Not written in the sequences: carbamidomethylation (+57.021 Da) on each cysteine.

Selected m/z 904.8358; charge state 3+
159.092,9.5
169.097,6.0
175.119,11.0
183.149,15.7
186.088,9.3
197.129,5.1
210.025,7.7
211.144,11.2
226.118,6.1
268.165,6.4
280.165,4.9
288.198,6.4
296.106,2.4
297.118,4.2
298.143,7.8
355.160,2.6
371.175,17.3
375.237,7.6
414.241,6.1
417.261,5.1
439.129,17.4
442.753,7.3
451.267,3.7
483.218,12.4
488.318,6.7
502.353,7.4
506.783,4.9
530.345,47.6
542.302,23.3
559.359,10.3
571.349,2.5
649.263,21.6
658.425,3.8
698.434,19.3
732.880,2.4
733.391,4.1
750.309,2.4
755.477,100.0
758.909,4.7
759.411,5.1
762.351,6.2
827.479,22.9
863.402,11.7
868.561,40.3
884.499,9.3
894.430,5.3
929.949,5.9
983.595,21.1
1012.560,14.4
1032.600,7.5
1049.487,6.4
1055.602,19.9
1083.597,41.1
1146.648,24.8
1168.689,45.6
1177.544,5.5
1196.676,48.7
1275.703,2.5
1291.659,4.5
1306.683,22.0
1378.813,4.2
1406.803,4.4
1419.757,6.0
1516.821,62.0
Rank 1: RFLLPAEGQALPLCYDIPVALSLR, probability 0.99
PTMs: only the fixed ones; Calculated mass: 2711.4833 Da; Order taken from the database: R1-L3, P5-A6, S22-L23
Ions assigned: [(175.119, "y1"), (375.237, "y3"), (488.318, "y4"), (559.359, "y5"), (658.425, "y6"), (755.477, "y7"), (868.561, "y8"), (983.595, "y9"), (1146.648, "y10"), (1306.683, "y11"), (1419.757, "y12"), (1516.821, "y13"), (758.909, "y13^2"), (417.261, "b3"), (530.345, "b4"), (698.434, "b6"), (827.479, "b7"), (414.241, "b7^2"), (884.499, "b8"), (442.753, "b8^2"), (1012.560, "b9"), (506.783, "b9^2"), (1083.597, "b10"), (542.302, "b10^2"), (1196.676, "b11"), (1406.803, "b13"), (502.353, "a4"), (1055.602, "a10"), (1168.689, "a11"), (1378.813, "a13"), (169.097, "PA internal"), (183.149, "LP-CO internal"), (186.088, "GQ internal"), (197.129, "PV internal"), (211.144, "LP internal"), (268.165, "PVA internal"), (355.160, "PAEG internal"), (371.175, "PLC internal"), (439.129, "CYD internal"), (483.218, "PAEGQ internal"), (649.263, "PLCYD internal"), (762.351, "PLCYDI internal"), (759.411, "y13^2 iso1")]

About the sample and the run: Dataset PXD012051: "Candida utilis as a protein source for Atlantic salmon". The sample was prepared from Salmo salar. Experimental condition: material: blood plasma. The sample was digested using trypsin. Run on Q Exactive.